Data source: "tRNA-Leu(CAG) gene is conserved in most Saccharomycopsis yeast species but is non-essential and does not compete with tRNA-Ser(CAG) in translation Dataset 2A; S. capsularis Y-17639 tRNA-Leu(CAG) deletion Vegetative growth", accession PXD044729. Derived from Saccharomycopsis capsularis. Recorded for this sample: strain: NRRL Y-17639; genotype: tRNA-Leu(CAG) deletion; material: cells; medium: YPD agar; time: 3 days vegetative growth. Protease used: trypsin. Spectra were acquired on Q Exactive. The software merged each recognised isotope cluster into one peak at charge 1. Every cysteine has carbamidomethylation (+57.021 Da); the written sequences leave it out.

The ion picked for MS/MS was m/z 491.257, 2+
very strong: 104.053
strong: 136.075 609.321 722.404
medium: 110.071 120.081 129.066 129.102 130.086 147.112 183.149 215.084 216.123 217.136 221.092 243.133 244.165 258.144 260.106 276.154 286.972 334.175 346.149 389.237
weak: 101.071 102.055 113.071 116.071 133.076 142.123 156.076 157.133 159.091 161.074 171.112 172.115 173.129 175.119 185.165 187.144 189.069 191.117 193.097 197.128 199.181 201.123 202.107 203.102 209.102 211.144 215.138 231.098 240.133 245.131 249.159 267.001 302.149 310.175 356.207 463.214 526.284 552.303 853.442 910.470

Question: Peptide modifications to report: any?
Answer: The answer is no.

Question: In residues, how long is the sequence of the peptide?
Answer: Length: 9 residues.

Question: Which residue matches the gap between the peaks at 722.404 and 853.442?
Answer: The gap is 131.038, which matches methionine (M), residue mass 131.040.

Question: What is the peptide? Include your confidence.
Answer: AGMLGYLEK
Posterior probability: 99%

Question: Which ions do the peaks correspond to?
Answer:
101.071,a2
102.055,imm E
104.053,imm M
129.066,b2
129.102,y1-H2O
130.086,y1-NH3
136.075,imm Y
147.112,y1
161.074,int(GM-CO)
171.112,int(LG)
189.069,int(GM)
193.097,int(GY-CO)
215.138,int(LE-CO)
217.136,int(ML-CO)
221.092,int(GY)
243.133,int(LE)
245.131,int(ML)
258.144,y2-H2O
260.106,b3
276.154,y2
334.175,int(LGY)
389.237,y3
463.214,int(GYLE)
552.303,y4
609.321,y5
722.404,y6
853.442,y7
910.470,y8

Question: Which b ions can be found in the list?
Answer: b2 and b3.

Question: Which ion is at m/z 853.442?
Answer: m/z 853.442 is due to y7, that is, the last 7 residues (MLGYLEK), charge 1+.

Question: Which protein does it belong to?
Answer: Myosin 2 (DASC09_027530, A0AAV5QMN5, Saccharomycopsis crataegensis), residues 789 to 797.

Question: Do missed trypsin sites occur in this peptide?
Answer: No missed cleavages.